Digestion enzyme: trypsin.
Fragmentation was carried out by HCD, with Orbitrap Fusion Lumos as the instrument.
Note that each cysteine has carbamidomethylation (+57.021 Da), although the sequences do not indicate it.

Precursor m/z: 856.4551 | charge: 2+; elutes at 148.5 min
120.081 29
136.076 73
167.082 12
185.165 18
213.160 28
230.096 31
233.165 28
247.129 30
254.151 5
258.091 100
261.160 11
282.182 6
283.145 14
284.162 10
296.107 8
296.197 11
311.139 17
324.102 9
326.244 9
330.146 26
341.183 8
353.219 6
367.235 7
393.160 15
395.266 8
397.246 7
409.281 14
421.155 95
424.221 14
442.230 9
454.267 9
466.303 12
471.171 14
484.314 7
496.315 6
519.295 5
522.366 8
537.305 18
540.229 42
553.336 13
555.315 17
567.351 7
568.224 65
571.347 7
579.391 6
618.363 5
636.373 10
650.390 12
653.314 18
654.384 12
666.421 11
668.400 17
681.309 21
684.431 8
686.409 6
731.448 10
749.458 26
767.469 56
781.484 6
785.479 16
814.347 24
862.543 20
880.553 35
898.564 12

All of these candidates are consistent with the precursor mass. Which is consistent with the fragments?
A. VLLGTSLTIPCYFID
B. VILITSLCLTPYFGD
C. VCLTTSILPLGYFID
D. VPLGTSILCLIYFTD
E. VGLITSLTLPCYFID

VLLGTSLTIPCYFID, labeled A. Matching b and y ions: 9 for A, 2 for B, 1 for C, 4 for D and 7 for E.

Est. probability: 0.99
Peak assignments:
immonium F 120.081
immonium Y 136.076
a2 185.165
b2 213.160
y2 247.129
b3 326.244
PCY internal 421.155
YFI internal 424.221
b5-H2O 466.303
CYF internal 471.171
b5 484.314
b6-H2O 553.336
PCYF internal 568.224
b6 571.347
b7-H2O 666.421
PCYFI internal 681.309
b7 684.431
b8-H2O 767.469
b8 785.479
y6 814.347
b9-H2O 880.553
b9 898.564